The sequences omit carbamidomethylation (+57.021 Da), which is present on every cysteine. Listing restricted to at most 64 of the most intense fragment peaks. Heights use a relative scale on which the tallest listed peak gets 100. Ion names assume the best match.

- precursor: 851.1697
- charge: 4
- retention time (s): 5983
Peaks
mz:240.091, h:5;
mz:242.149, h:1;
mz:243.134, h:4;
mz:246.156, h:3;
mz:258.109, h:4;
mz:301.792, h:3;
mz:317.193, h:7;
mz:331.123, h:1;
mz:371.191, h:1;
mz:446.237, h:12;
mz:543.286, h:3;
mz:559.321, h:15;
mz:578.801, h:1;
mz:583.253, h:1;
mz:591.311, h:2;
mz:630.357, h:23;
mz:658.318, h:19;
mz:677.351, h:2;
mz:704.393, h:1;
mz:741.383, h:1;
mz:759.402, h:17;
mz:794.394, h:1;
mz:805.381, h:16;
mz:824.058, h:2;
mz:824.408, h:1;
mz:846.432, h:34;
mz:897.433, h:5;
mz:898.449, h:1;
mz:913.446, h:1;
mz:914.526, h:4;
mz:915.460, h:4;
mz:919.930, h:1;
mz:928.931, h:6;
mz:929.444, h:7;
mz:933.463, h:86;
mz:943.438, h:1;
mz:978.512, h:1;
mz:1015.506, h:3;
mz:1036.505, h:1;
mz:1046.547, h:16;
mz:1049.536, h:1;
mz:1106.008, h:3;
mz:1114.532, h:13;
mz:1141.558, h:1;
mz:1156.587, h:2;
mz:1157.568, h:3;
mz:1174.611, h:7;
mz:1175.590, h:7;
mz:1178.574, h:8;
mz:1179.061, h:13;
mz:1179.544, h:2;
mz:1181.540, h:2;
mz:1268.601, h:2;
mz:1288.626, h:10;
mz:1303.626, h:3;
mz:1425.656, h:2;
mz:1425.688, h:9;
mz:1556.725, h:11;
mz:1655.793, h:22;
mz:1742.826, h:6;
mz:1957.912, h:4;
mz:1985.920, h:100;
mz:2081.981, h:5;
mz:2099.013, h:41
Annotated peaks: 246.156 y2 +AR, 317.193 y3 +A, 446.237 y4 +E, 559.321 y5 +L, 630.357 y6 +A, 759.402 y7 +E, 846.432 y8 +S, 933.463 y9 +S, 1046.547 y10 +L, 1174.611 y11 +Q, 1303.626 y12 +E, 915.460 y24^3+, 543.286 b5, 658.318 b6 +D, 805.381 b7 +F, 1015.506 b9 +PL, 1288.626 b11 +CI, 1425.688 b12 +H, 1556.725 b13 +M, 1655.793 b14 +V, 1742.826 b15 +S, 928.931 b16^2+ +N, 1985.920 b17 +E, 2099.013 b18 +L, 1114.532 b19^2+ +E, 1178.574 b20^2+ +Q, 741.383 y7-18, 371.191 y7-18^2+, 1156.587 y11-18, 1157.568 y11-17, 578.801 y11-18^2+, 919.930 b16-18^2+, 2081.981 b18-17, 1106.008 b19-17^2+, 242.149 int(QL), 243.134 int(EL), 258.109 int(EQ), 331.123 int(SNE)
Best hit: RATVDDFPLCIHMVSNELEQLSSEALEAAR
ID confidence: very strong
Calculated monoisotopic mass: 3400.6391 Da | Precursor error: +3.1 ppm | Backbone bonds with an ion: 22 of 29 | Measured neutral mass: 3400.650 Da

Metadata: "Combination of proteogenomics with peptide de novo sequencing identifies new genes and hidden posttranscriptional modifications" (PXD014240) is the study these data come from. Origin (species): Sordaria macrospora. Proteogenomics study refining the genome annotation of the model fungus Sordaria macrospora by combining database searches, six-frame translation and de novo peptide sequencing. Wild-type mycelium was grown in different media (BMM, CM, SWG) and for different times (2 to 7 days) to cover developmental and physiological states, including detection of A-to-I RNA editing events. Experimental condition: strain: R19027 (wild type); genotype: wild type; genome: PRJNA391581; material: mycelium; time: 7 days; medium: BMM liquid medium; method: trypsin digestion, pH 8. For digestion, trypsin was used.